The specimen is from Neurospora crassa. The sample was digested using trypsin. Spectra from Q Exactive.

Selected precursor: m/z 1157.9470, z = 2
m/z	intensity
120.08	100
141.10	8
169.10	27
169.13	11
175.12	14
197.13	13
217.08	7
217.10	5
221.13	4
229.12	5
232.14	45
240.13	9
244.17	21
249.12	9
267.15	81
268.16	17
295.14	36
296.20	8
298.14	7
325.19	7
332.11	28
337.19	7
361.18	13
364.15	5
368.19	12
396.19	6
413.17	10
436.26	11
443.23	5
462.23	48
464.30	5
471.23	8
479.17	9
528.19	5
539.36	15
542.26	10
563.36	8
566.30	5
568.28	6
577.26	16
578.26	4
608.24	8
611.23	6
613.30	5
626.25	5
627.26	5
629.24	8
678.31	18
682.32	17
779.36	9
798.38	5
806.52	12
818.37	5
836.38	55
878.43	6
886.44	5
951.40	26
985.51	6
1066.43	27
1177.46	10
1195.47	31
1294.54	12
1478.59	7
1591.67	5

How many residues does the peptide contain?
Its length is 20 residues.

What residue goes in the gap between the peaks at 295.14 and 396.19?
A difference of 101.05 is observed; it matches threonine (T), residue mass 101.05.

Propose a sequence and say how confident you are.
FFTDDLS(ph)DVEDDGTTDTEGR (0.99)

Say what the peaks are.
120.08: immonium F, 267.15: a2, 836.38: y8, 462.23: y4, 232.14: y2, 295.14: b2, 1195.47: y11, 332.11: int(TDD), 1066.43: y10, 951.40: y9, 678.31: y6, 577.26: y5, 175.12: y1, 361.18: y3, 1294.54: y12, 368.19: a3, 1177.46: y11-H2O, 779.36: y7, 249.12: int(FT), 608.24: b5-H2O, 1478.59: y14-H3PO4, 217.08: int(TD), 396.19: b3, 1591.67: y15-H3PO4, 364.15: int(FTD), 626.25: b5, 818.37: y8-H2O, 229.12: int(DL), 221.13: int(FT-CO)

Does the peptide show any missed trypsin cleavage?
Zero.

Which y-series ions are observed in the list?
y1, y2, y3, y4, y5, y6, y7, y8, y9, y10, y11 and y12.